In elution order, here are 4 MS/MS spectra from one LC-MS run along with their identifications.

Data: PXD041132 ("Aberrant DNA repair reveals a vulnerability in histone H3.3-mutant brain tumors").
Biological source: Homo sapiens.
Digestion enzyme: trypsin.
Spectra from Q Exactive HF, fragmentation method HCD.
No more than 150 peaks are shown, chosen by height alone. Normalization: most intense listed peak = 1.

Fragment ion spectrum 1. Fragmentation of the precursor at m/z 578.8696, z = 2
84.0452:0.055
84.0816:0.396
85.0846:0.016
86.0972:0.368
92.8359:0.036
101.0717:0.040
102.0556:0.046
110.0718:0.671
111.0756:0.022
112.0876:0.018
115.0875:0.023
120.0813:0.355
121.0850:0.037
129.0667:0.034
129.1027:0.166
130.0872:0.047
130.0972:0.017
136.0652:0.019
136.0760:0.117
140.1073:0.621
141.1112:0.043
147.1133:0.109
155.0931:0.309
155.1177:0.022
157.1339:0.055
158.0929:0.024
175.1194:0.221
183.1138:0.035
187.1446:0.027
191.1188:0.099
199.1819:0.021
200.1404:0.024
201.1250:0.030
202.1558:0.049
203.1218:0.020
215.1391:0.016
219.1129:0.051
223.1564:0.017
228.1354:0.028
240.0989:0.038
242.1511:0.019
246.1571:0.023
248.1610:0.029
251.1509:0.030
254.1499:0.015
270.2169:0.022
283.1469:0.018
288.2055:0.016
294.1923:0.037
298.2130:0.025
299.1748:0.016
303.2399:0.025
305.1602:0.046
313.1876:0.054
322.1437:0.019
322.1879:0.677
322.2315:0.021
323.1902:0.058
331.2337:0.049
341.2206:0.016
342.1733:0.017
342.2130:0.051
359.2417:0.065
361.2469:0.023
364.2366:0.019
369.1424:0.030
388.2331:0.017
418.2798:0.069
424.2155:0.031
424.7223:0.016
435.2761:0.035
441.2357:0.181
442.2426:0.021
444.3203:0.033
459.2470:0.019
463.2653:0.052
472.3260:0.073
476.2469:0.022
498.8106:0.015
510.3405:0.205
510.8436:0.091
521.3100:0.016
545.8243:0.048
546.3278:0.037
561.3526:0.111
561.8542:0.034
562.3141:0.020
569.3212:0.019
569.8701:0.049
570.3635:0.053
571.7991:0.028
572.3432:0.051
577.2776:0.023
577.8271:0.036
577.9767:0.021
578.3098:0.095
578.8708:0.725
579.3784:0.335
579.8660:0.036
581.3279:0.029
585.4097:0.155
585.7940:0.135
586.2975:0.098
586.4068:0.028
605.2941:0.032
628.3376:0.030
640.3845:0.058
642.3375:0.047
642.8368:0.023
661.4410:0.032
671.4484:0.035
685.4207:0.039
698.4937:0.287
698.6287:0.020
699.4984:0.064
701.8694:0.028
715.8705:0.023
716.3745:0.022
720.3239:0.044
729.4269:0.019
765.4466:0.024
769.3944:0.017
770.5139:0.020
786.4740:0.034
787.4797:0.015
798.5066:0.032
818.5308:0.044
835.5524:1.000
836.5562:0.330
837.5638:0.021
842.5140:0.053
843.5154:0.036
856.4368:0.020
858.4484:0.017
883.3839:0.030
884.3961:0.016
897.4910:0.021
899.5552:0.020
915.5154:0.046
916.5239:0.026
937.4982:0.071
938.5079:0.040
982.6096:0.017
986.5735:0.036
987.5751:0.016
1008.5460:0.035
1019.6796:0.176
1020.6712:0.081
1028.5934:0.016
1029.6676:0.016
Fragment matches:
y6+: 835.5524
precursor++: 578.8708
b2+: 322.1879
imm(H): 110.0718
imm(L/I): 86.0972
y6+ 13C: 836.5562
y5+: 698.4937
y1+: 175.1194
y7++: 510.3405
b3-H2O+: 441.2357
y7+: 1019.6796
y4+: 585.4097
y7++ 13C: 510.8436
y3+: 472.3260
y6++: 418.2798
y2+: 359.2417
y5+ 13C: 699.4984
b2+ 13C: 323.1902
y2-NH3+: 342.2130
precursor-H2O++: 569.8701
b2-NH3+: 305.1602
y6-NH3+: 818.5308
b5+: 685.4207
a2+: 294.1923
internal K[+56.0262]HL: 435.2761
b6+: 798.5066
internal HL: 251.1509
internal IK[+56.0262]: 298.2130
y1-NH3+: 158.0929
imm(H) 13C: 111.0756
internal IK[+56.0262]-CO: 270.2169
b3-H2O+ 13C: 442.2426
y6+ 13C2: 837.5638
b3+: 459.2470
internal HLL: 364.2366
imm(R-NH3): 112.0876
internal HL-CO: 223.1564
Possible peptides:
1) HK[+56.0262]HLLIK[+56.0262]R | good, 90%
Formula: C54H93N17O11
Monoisotopic mass: 1155.7240 Da
Organism: Homo sapiens
Stretches of unproven order: none

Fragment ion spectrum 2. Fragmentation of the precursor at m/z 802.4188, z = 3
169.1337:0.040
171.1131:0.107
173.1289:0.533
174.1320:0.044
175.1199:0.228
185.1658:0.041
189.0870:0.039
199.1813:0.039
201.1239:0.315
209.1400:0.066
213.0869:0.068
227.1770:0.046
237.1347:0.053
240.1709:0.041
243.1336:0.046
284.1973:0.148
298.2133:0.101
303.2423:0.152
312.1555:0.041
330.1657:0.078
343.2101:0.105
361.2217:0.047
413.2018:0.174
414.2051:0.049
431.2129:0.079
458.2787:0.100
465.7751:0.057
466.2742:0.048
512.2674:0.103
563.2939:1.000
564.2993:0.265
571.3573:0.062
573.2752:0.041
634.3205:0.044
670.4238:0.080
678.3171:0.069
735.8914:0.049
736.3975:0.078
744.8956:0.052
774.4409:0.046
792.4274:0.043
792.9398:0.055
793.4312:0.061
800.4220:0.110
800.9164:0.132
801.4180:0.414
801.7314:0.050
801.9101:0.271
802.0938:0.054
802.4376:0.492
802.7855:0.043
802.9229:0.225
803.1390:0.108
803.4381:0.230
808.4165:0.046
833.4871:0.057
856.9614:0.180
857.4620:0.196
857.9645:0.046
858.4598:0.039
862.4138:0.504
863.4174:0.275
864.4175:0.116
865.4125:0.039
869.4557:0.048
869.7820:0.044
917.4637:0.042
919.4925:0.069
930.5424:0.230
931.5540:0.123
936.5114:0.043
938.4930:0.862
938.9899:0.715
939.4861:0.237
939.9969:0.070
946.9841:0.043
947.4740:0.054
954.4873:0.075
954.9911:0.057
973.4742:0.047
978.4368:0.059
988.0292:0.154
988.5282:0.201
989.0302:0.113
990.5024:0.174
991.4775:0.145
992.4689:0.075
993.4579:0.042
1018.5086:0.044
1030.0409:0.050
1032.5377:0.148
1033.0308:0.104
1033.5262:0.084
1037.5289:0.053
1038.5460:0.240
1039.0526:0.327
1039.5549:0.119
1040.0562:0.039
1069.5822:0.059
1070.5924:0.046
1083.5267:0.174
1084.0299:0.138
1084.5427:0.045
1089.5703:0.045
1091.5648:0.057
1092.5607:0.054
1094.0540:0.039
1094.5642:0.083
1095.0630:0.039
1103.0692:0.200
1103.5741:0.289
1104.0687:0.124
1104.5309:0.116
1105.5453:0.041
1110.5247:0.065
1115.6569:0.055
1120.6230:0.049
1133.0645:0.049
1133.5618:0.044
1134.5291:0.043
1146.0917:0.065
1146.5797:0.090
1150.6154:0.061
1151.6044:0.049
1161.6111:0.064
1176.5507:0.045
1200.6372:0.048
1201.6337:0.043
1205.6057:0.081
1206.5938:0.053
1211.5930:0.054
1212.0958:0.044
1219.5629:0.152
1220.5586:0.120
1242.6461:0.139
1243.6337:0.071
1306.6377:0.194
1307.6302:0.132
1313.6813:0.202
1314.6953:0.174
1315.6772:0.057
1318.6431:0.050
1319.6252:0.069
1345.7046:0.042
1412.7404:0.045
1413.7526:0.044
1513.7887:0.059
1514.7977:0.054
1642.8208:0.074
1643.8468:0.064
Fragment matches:
y4+: 563.2939
y14++: 938.4930
y14++ 13C: 938.9899
a2+: 173.1289
y16++ 13C: 1039.0526
b2+: 201.1239
y17++ 13C: 1103.5741
y4+ 13C: 564.2993
y16++: 1038.5460
y14++ 13C2: 939.4861
y1+: 175.1199
y15++ 13C: 988.5282
y17++: 1103.0692
y13++ 13C: 857.4620
y13++: 856.9614
y7+: 990.5024
b4-H2O+: 413.2018
y15++: 988.0292
y12++ 13C: 800.9164
y17++ 13C2: 1104.0687
y16++ 13C2: 1039.5549
y15++ 13C2: 989.0302
y12++: 800.4220
b5-H2O+: 512.2674
y17-NH3++: 1094.5642
b10+: 1205.6057
b4+: 431.2129
b3+: 330.1657
y11++ 13C: 736.3975
y5+: 678.3171
internal DP: 213.0869
y18-H2O++: 1150.6154
b9+: 1091.5648
b9+ 13C: 1092.5607
y16-NH3++: 1030.0409
y11++: 735.8914
b4-H2O+ 13C: 414.2051
y9+: 1200.6372
y7-NH3+: 973.4742
y13++ 13C2: 857.9645
internal LE: 243.1336
a2+ 13C: 174.1320
y9+ 13C: 1201.6337
b8-H2O+: 917.4637
b3-H2O+: 312.1555
y17-NH3++ 13C: 1095.0630
y17-H2O++: 1094.0540
y16++ 13C3: 1040.0562
y13++ 13C3: 858.4598
Possible peptides:
1) SLETVYLERNPLQK[+56.0262]DPQYR | good, 85%
Formula: C107H169N29O34
Monoisotopic mass: 2404.2387 Da
Organism: Homo sapiens
Stretches of unproven order: S1-L2, P11-L12, Q13-K14, P16-Y18

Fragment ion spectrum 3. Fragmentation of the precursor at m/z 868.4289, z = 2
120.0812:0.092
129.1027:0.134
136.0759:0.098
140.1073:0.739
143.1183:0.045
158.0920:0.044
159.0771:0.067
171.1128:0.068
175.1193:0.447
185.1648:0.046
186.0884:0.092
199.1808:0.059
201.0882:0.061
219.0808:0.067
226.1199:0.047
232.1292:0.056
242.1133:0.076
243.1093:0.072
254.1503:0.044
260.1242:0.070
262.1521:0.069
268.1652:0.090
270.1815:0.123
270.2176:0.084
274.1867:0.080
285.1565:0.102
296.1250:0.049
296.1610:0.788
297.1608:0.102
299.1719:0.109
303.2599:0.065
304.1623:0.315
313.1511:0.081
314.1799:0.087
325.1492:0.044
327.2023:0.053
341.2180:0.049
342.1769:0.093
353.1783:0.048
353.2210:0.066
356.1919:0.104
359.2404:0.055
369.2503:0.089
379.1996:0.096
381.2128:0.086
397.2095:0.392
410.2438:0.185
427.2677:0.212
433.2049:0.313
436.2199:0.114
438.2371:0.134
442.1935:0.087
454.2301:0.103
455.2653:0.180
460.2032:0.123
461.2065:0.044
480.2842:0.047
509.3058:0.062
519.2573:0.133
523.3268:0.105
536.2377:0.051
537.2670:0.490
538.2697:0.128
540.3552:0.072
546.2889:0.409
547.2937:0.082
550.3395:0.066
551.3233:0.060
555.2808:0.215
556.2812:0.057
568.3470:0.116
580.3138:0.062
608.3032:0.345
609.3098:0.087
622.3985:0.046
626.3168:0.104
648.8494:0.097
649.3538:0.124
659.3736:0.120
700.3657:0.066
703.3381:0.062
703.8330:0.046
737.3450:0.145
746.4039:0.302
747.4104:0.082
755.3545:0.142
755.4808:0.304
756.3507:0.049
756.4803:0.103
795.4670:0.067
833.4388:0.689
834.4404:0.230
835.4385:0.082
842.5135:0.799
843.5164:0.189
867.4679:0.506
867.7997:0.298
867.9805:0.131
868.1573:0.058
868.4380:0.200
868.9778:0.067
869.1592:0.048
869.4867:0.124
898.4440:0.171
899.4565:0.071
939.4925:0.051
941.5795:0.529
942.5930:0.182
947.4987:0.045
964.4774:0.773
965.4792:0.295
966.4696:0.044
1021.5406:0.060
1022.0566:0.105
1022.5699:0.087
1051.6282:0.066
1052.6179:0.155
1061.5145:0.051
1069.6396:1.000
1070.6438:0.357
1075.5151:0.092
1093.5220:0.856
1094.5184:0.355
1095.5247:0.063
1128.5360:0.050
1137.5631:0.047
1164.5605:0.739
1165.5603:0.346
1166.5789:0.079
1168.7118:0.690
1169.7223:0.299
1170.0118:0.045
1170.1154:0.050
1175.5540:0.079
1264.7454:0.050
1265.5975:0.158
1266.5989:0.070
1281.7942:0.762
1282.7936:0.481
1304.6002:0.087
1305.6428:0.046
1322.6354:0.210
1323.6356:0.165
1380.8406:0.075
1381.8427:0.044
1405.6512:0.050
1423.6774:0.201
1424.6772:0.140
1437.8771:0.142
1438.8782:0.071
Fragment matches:
y9+: 1093.5220
b2-NH3+: 296.1610
y8+: 964.4774
y10+: 1164.5605
y7+: 833.4388
y1+: 175.1193
y4+: 546.2889
b3-NH3+: 397.2095
y9+ 13C: 1094.5184
y10+ 13C: 1165.5603
y2+: 304.1623
y3+: 433.2049
y6+: 746.4039
y8+ 13C: 965.4792
y7+ 13C: 834.4404
b5-NH3+: 555.2808
y12+: 1322.6354
y13+: 1423.6774
precursor++: 868.4380
y12+ 13C: 1323.6356
y11+: 1265.5975
b7-NH3+: 755.3545
y13+ 13C: 1424.6772
y5+: 659.3736
b6-NH3+: 626.3168
b4-NH3+: 454.2301
y9-H2O+: 1075.5151
y7+ 13C2: 835.4385
y6+ 13C: 747.4104
y4+ 13C: 547.2937
internal TGT-H2O: 242.1133
y11+ 13C: 1266.5989
internal TGT: 260.1242
y9+ 13C2: 1095.5247
y13-H2O++: 703.3381
b5-NH3+ 13C: 556.2812
y1-NH3+: 158.0920
Possible peptides:
1) QK[+56.0262]TGTAEMSSILEER | good, 90%
Formula: C71H122N20O28S
Monoisotopic mass: 1734.8458 Da
Organism: Homo sapiens
Stretches of unproven order: Q1-K2

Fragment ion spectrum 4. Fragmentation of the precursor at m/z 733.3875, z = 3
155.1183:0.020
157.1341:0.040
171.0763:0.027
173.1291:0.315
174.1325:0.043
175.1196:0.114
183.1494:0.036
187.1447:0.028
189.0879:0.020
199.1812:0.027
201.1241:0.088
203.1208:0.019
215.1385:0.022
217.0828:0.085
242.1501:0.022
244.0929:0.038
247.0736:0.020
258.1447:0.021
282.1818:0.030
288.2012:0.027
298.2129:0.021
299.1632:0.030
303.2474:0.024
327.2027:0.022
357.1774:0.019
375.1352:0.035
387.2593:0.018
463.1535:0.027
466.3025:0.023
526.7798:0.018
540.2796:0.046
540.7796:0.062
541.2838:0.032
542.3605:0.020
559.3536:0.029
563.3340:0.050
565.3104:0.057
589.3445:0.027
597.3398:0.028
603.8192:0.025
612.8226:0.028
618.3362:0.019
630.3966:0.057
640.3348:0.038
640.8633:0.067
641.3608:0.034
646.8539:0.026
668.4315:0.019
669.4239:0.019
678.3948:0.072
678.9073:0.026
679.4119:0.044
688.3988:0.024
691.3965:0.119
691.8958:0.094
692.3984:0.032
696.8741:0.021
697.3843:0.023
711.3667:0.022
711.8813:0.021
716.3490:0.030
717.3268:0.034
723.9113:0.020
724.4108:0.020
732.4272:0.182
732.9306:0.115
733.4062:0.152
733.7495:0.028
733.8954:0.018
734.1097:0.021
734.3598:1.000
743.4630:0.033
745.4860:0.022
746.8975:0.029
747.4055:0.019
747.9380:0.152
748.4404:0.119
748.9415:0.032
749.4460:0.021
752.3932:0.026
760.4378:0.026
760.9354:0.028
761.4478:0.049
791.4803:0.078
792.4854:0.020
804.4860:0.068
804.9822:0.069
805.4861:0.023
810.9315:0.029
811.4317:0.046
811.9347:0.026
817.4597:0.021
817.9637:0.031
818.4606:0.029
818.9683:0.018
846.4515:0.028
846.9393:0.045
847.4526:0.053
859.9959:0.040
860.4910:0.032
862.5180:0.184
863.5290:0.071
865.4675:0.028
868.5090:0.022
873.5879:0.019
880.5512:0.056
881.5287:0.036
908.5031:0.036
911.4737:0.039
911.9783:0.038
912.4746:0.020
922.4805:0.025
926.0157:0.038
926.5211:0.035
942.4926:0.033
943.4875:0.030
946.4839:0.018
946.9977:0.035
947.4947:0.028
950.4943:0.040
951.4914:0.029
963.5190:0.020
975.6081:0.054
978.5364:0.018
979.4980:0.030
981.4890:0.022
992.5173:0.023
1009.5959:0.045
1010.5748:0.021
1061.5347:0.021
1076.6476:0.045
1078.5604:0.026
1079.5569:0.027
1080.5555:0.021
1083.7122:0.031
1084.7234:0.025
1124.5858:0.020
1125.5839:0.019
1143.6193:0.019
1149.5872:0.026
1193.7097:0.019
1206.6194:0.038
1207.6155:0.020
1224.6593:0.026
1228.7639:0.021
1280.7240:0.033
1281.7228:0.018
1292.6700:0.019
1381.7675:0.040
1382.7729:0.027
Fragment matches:
y7-H2O+: 862.5180
y12++: 747.9380
y11++: 691.3965
y12++ 13C: 748.4404
y1+: 175.1196
y11++ 13C: 691.8958
b2+: 217.0828
y7-H2O+ 13C: 863.5290
y13++ 13C: 804.9822
y13++: 804.4860
y10++: 640.8633
y5+: 630.3966
y7+: 880.5512
y8+: 1009.5959
y11+: 1381.7675
y14-NH3++: 859.9959
y15++: 926.0157
internal MDQ: 375.1352
y15++ 13C: 926.5211
y10++ 13C: 641.3608
y10+: 1280.7240
y6+: 743.4630
y12++ 13C2: 748.9415
y11++ 13C2: 692.3984
y14-NH3++ 13C: 860.4910
y4+: 559.3536
b4+: 463.1535
y2+: 288.2012
y11+ 13C: 1382.7729
y13++ 13C2: 805.4861
y14++: 868.5090
y12++ 13C3: 749.4460
a2+: 189.0879
internal DQI: 357.1774
y9+: 1193.7097
y10+ 13C: 1281.7228
Possible peptides:
1) TDMDQIITSK[+56.0262]EHLASK[+56.0262]IR | good, 90%
Formula: C94H160N26O32S
Monoisotopic mass: 2197.1413 Da
Organism: Homo sapiens
Stretches of unproven order: T1-D2, S15-K16